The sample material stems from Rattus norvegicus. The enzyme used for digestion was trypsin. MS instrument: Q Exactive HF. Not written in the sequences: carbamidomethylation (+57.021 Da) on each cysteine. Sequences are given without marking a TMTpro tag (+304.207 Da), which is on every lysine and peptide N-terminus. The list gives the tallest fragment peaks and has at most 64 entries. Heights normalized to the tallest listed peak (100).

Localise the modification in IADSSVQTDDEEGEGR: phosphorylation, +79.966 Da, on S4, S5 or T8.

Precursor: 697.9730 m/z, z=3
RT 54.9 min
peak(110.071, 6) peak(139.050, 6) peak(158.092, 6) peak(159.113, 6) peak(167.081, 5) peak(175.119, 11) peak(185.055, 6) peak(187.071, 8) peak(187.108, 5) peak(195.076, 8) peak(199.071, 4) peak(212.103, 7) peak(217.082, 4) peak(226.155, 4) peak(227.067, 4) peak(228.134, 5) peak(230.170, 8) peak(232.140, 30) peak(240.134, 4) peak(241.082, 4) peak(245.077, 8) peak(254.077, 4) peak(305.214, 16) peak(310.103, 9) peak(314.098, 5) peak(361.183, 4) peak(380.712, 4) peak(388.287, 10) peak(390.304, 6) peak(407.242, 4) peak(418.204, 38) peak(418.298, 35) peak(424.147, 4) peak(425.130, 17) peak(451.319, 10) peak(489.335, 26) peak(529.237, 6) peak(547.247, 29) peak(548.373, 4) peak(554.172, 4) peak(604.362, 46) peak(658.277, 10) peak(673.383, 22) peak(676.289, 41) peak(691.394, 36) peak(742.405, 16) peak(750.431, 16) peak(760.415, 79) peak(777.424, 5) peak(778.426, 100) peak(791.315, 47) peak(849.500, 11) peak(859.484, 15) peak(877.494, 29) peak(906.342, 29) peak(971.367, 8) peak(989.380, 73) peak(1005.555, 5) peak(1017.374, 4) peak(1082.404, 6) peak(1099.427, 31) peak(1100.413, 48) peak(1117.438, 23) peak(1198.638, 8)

Modification at T8 explains b5 at 778.426, b6 at 877.494 and b7 at 1005.555; modification at S5 does not. T8, not S4, is consistent with b4 at 691.394, b5 at 778.426 and b6 at 877.494. The peptide is IADSSVQT[Phospho]DDEEGEGR, with the modification on T8.

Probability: 99%
Fragment ions: 158.092 [y1-NH3], 159.113 [int SV-CO], 175.119 [y1], 187.071 [int AD], 187.108 [int SV], 217.082 [int DE-CO], 227.067 [int DE-H2O], 228.134 [int VQ], 232.140 [y2], 245.077 [int DE], 305.214 [tag ion], 361.183 [y3], 390.304 [a1], 418.204 [y4], 418.298 [b1], 489.335 [b2], 529.237 [y5-H2O], 547.247 [y5], 604.362 [b3], 658.277 [y6-H2O], 673.383 [b4-H2O], 676.289 [y6], 691.394 [b4], 750.431 [a5], 760.415 [b5-H2O], 778.426 [b5], 791.315 [y7], 849.500 [a6], 859.484 [b6-H2O], 877.494 [b6], 906.342 [y8], 989.380 [y9-H3PO4], 1005.555 [b7], 1117.438 [y10-H3PO4]